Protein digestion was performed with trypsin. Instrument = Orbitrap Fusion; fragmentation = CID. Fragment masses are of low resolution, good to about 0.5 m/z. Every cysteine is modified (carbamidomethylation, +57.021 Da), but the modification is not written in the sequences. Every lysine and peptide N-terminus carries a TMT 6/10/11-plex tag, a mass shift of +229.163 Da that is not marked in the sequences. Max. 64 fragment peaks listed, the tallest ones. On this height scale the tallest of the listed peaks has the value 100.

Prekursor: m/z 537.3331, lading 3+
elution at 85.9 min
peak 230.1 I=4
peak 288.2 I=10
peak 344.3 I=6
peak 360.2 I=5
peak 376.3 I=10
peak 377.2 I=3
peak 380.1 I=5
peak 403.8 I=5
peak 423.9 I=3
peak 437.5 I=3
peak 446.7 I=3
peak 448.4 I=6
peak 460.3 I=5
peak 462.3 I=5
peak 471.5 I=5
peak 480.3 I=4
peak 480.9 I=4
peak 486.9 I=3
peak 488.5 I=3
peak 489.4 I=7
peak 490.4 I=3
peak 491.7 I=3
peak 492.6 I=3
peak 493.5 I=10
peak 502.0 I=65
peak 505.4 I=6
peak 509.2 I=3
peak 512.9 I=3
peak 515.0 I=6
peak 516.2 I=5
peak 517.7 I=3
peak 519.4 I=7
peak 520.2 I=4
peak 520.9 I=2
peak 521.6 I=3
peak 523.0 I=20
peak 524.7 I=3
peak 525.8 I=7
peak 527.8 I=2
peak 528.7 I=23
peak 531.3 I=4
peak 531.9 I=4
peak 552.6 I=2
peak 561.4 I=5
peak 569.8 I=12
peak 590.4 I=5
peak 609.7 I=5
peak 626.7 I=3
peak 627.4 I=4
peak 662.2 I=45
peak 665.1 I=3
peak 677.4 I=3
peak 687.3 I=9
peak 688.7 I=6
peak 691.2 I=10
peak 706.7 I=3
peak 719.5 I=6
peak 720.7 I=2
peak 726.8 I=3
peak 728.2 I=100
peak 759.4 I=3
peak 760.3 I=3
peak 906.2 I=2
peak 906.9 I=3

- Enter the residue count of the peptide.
  Its length is 10 residues.

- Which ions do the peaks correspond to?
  {"376.3": "y(1)", "377.2": "y(1)+i", "462.3": "b(6)^2", "489.4": "y(2)", "490.4": "y(2)+i", "502.0": "b(7)-18^2", "590.4": "y(3)", "687.3": "y(4)", "719.5": "b(4)", "720.7": "b(4)+i"}

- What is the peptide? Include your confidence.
  YGIRGFPTIK 99%

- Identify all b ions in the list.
  b4 and b6.

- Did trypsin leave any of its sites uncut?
  1, after R4.

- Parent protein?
  Protein disulfide-isomerase A6 (PDIA6, Q15084), residues 232 to 241.